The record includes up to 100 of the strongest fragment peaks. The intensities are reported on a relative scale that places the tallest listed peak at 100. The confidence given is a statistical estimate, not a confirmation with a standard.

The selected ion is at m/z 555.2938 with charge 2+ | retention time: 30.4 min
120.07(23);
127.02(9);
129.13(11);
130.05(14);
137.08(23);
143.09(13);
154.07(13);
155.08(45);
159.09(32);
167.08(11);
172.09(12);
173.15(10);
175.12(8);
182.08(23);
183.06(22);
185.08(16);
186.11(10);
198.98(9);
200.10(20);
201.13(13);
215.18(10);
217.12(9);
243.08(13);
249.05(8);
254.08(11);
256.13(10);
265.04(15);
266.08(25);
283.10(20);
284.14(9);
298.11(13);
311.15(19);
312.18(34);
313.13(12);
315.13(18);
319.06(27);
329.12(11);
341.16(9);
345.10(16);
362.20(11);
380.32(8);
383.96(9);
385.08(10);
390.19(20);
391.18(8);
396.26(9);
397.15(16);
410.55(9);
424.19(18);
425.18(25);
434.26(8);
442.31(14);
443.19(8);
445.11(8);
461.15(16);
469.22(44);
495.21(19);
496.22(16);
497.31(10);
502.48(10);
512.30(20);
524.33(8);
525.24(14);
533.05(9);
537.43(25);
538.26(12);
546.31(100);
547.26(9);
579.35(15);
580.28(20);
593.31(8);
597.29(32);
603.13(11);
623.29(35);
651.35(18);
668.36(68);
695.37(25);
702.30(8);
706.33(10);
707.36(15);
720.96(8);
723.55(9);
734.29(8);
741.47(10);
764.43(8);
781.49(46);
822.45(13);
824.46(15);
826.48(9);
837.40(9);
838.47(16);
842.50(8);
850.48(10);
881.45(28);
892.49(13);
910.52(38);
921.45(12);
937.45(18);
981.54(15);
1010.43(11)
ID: QAELAQWQK[Label:13C(6)15N(2)]
Posterior probability: 0.99
Elemental formula: C43[13C]6H76N12[15N]2O15 | Calculated mass: 1108.5757 Da | Precursor mass error: -2.3 ppm | Bonds covered: 8 of 8 | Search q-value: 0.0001 | From protein: Cytochrome c oxidase assembly factor 3 homolog, mitochondrial (COA3, Q9Y2R0) | Position in protein: 40-48 | Species: Homo sapiens | Order not shown by the fragments: none
Assigned peaks: 137.08 = y1-H2O | 155.08 = y1 | 159.09 = imm(W) | 172.09 = a2 | 182.08 = b2-H2O | 200.10 = b2 | 283.10 = y2 | 311.15 = b3-H2O | 312.18 = b3-NH3 | 329.12 = b3 | 424.19 = b4-H2O | 425.18 = b4-NH3 | 442.31 = b4 | 469.22 = y3 | 495.21 = b5-H2O | 546.31 = prec-H2O²⁺ | 580.28 = y4-NH3 | 597.29 = y4 | 623.29 = b6-H2O | 651.35 = y5-NH3 | 668.36 = y5 | 764.43 = y6-NH3 | 781.49 = y6 | 892.49 = y7-H2O | 910.52 = y7 | 937.45 = b8-H2O | 981.54 = y8

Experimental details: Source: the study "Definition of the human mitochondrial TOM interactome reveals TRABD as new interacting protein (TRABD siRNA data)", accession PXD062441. The origin of the sample is Homo sapiens. The sample: strain: HEK293 Flp-In T-REx; material: whole cell lysate; medium: SILAC DMEM high glucose with 10% dialyzed FBS; time: 72 h after siRNA transfection; silac mix: TRABD siRNA versus non-targeting siRNA. Proteins were subjected to digestion with trypsin. Instrument: Orbitrap Ascend; fragmentation: HCD. Low-resolution MS/MS; allow 0.5 m/z on fragment masses.